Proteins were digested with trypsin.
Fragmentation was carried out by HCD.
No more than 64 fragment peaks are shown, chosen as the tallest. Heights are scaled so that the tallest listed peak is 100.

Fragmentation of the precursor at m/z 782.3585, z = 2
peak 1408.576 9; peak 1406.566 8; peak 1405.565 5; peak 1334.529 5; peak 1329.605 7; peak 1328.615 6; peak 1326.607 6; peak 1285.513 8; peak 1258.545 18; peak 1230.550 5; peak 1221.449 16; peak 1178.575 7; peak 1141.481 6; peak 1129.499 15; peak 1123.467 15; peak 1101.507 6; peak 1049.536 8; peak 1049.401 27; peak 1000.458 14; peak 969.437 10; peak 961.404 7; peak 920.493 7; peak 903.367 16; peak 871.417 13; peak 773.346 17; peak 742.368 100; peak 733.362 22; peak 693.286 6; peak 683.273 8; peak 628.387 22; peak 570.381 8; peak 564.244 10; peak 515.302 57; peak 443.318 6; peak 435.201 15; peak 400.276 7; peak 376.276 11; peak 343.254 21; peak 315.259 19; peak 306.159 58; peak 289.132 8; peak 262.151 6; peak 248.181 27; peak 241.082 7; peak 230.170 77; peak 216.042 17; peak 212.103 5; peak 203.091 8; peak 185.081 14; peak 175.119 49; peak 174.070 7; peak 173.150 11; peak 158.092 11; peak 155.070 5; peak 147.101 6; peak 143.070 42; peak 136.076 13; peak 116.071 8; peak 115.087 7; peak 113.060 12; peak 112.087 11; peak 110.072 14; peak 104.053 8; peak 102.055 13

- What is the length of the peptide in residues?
  10 amino acid residues.

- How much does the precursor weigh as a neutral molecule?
  Neutral mass: 1562.702 Da; formula: (m/z − 1.00728) × 2.

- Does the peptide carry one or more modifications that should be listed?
  Reportable modification: yes; a TMT 6/10/11-plex tag on the N-terminus and phosphorylation on Y5.

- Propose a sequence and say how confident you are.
  1) [TMT6plex]-LGDLY[Phospho]EEEMR [highly likely]

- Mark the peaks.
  {"y1 +R": 175.119, "y2 +M": 306.159, "y3 +E": 435.201, "y4 +E": 564.244, "y5 +E": 693.286, "y7 +LY[Phospho]": 1049.401, "y9 +GD": 1221.449, "b1 +[TMT6plex]-L": 343.254, "b2 +G": 400.276, "b3 +D": 515.302, "b4 +L": 628.387, "b5 +Y[Phospho]": 871.417, "b6 +E": 1000.458, "b7 +E": 1129.499, "b8 +E": 1258.545, "y1-NH3": 158.092, "y2-NH3": 289.132, "a1": 315.259, "a7": 1101.507, "a8": 1230.550, "precursor-H3PO4^2": 733.362, "precursor-H2O^2": 773.346, "immonium E": 102.055, "immonium M": 104.053, "immonium R-NH3": 112.087, "immonium Y": 136.076, "immonium Y(ph)": 216.042, "intact tag": 230.170}